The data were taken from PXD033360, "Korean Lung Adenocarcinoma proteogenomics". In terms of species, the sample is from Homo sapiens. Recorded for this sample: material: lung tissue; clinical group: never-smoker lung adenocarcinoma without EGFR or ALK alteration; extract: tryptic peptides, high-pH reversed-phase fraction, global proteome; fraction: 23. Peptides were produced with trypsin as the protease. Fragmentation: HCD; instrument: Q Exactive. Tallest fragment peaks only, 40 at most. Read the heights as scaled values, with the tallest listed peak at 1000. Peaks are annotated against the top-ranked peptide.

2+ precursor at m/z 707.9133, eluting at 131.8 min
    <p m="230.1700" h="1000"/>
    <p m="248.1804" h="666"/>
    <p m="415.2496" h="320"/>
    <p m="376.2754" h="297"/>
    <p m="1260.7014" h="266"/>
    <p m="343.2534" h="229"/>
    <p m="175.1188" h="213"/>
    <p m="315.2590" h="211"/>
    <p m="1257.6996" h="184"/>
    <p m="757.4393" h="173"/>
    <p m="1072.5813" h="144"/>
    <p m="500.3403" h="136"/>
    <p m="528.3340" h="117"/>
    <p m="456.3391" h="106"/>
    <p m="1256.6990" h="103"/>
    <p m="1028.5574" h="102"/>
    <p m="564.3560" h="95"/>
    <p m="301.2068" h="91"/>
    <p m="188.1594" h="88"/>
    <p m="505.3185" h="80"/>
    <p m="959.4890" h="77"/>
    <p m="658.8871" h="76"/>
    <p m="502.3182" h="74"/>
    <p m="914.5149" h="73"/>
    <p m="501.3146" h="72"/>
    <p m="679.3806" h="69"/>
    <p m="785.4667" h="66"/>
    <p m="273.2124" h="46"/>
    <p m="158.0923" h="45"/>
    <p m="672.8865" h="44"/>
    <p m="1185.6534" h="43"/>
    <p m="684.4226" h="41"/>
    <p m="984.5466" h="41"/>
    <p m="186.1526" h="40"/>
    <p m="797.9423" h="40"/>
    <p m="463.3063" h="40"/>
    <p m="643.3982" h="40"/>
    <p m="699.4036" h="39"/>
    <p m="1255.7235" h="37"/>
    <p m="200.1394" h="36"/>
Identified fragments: {"175.1188": "y1 +R", "501.3146": "y4 +NLV", "959.4890": "y8", "1072.5813": "y9 +I", "343.2534": "b1 +[TMT6plex]-I", "456.3391": "b2 +I", "684.4226": "b4 +NN", "785.4667": "b5 +T", "914.5149": "b6 +E", "1028.5574": "b7 +N", "158.0923": "y1-NH3", "315.2590": "a1", "699.4036": "p-NH3++", "230.1700": "intact tag"}
Match: [TMT6plex]-IINNTENLVR [near certain]
Mods: a TMT 6/10/11-plex tag on the N-terminus
Theoretical neutral mass: 1413.8143 Da
Error: -1.6 ppm
Intensity explained: 43%
Cleavages seen: 7 of 9
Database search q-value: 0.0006
From protein: Phosphoserine aminotransferase (PSAT1, Q9Y617)
Taxon: Homo sapiens
Precursor neutral mass: 1413.812 Da